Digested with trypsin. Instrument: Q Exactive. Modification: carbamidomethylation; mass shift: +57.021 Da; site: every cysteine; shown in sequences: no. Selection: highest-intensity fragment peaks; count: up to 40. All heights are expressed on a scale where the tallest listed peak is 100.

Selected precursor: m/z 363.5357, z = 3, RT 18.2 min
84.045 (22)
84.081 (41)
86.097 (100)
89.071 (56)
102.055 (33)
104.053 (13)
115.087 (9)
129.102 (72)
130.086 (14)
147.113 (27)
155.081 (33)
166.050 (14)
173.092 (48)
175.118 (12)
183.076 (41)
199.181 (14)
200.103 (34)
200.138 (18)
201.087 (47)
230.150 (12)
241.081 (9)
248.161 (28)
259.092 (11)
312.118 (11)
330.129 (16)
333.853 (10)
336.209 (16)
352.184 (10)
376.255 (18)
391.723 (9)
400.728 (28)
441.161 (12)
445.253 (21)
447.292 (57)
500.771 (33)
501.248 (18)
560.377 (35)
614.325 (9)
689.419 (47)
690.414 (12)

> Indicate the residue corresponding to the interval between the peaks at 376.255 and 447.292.
The difference is 71.037, which corresponds to alanine (A), residue mass 71.037.

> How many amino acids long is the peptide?
Peptide length = 10 residues.

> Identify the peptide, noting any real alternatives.
AQAEEIAKTK
Reliability: 99%

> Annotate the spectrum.
147.11  y1
248.16  y2
376.26  y3
447.29  y4
560.38  y5
689.42  y6
445.25  y8 2+
200.10  b2
129.10  y1-H2O
130.09  y1-NH3
230.15  y2-H2O
336.21  y6-H2O 2+
400.73  y7-H2O 2+
500.77  y9-NH3 2+
183.08  b2-NH3
173.09  int(AE-CO)
200.14  int(AK)
201.09  int(AE)
241.08  int(EE-H2O)
259.09  int(EE)
312.12  int(AEE-H2O)
330.13  int(AEE)
84.05  imm. E-H2O
84.08  imm. K-NH3
86.10  imm. L/I
102.06  imm. E